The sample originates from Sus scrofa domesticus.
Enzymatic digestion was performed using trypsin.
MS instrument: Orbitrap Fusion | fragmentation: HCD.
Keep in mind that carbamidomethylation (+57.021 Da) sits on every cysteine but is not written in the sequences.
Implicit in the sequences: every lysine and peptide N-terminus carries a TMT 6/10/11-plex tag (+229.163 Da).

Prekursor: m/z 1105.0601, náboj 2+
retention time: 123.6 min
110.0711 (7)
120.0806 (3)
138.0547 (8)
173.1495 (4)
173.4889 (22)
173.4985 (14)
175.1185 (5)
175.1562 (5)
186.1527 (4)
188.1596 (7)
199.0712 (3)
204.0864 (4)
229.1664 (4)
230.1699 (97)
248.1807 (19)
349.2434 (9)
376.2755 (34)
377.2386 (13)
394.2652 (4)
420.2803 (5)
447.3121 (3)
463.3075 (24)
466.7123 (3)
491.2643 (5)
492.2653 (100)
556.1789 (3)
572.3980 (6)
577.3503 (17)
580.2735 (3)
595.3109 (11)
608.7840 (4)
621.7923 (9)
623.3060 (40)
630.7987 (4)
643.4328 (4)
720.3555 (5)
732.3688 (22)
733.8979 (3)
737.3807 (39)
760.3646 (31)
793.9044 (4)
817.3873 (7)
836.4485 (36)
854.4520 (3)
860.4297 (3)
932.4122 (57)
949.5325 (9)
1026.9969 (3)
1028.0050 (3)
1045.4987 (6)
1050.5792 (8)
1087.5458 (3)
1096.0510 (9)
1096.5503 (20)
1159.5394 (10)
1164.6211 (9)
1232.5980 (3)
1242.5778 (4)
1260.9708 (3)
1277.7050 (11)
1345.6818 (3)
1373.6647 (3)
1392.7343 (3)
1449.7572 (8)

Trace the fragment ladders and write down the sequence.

Precursor at m/z 1105.0601 and 2+, hence neutral mass 2208.106 Da.

y series | from C-terminus | start H2O + H+ (19.018):
y1 376.2755: +357.2577 = K(+229.16)
y2 463.3075: +87.0320 = S
y3 577.3503: +114.0428 = N
y4 737.3807: +160.0304 = C(+57.02)
y5 836.4485: +99.0678 = V
y6 949.5325: +113.0840 = L/I
y7 1050.5792: +101.0467 = T
y8 1164.6211: +114.0419 = N
y9 1277.7050: +113.0839 = L/I
y10 1392.7343: +115.0293 = D
y11 1449.7572: +57.0229 = G
MH+ exceeds the last y ion by 759.36, corresponding to an unread stretch

Reading the b ions from the N-terminus, with a proton (1.007) as the start:
b1 377.2386: +376.2313 = F with the terminal +229.16
b2 492.2653: +115.0267 = D
b3 623.3060: +131.0407 = M
b4 760.3646: +137.0586 = H
b5 817.3873: +57.0227 = G
b6 932.4122: +115.0249 = D
b7 1045.4987: +113.0865 = L/I
b8 1159.5394: +114.0407 = N
b10 1373.6647: +214.1253 = a gap that fits L/I + T (order open)

The matching peptide is FDMHGDINTIVCNSK; 2208.107 Da is its calculated mass. Caveat: nothing in these steps tells L from I.

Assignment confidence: 99%
Identified fragments: 376.2755 = y1 +K | 463.3075 = y2 +S | 577.3503 = y3 +N | 737.3807 = y4 +C | 836.4485 = y5 +V | 949.5325 = y6 +I | 1050.5792 = y7 +T | 1164.6211 = y8 +N | 1277.7050 = y9 +I | 1392.7343 = y10 +D | 1449.7572 = y11 +G | 793.9044 = y12^2 +H | 377.2386 = b1 +F | 492.2653 = b2 +D | 623.3060 = b3 +M | 760.3646 = b4 +H | 817.3873 = b5 +G | 932.4122 = b6 +D | 1045.4987 = b7 +I | 1159.5394 = b8 +N | 580.2735 = b8^2 | 630.7987 = b9^2 +T | 1373.6647 = b10 +I | 720.3555 = y4-NH3 | 1242.5778 = b9-H2O | 621.7923 = b9-H2O^2 | 349.2434 = a1 | 595.3109 = a3 | 732.3688 = a4 | 1345.6818 = a10 | 1096.0510 = prec-H2O^2 | 1096.5503 = prec-NH3^2 | 110.0711 = immonium H | 120.0806 = immonium F | 230.1699 = whole tag